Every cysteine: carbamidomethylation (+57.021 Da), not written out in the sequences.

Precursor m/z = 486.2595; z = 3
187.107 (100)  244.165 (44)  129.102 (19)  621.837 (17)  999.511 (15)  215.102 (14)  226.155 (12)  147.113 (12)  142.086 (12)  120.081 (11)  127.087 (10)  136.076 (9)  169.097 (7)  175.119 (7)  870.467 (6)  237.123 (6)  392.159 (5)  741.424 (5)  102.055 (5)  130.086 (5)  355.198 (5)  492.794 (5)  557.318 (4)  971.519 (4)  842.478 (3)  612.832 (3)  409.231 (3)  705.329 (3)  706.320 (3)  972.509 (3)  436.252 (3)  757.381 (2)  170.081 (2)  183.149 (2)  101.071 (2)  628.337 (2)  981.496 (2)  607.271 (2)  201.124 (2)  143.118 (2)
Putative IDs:
#1 DVEELRTQLEPK (confidence 0.99)
Modified residues: none
Calculated monoisotopic mass: 1455.7569 Da
Cleavages seen: 7 of 11
Precursor neutral mass: 1455.757 Da
Order taken from the database: D1-V2, R6-L9
Annotated peaks: 147.113 is y1, 244.165 is y2, 187.107 is y3 2+, 436.252 is y7 2+, 492.794 is y8 2+, 557.318 is y9 2+, 621.837 is y10 2+, 215.102 is b2, 129.102 is y1-H2O, 130.086 is y1-NH3, 226.155 is y2-H2O, 355.198 is y3-H2O, 612.832 is y10-H2O 2+, 101.071 is immonium Q, 102.055 is immonium E

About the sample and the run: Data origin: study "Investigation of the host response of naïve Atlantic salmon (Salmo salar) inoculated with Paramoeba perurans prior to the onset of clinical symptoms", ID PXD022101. The sample material stems from Salmo salar. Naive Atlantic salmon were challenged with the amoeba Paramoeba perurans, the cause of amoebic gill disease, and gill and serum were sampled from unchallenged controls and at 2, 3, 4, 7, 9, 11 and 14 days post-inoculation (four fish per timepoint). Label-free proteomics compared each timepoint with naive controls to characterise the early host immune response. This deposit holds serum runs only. Recorded for this sample: material: blood serum. Cleavage enzyme: trypsin. These are HCD spectra acquired on Q Exactive.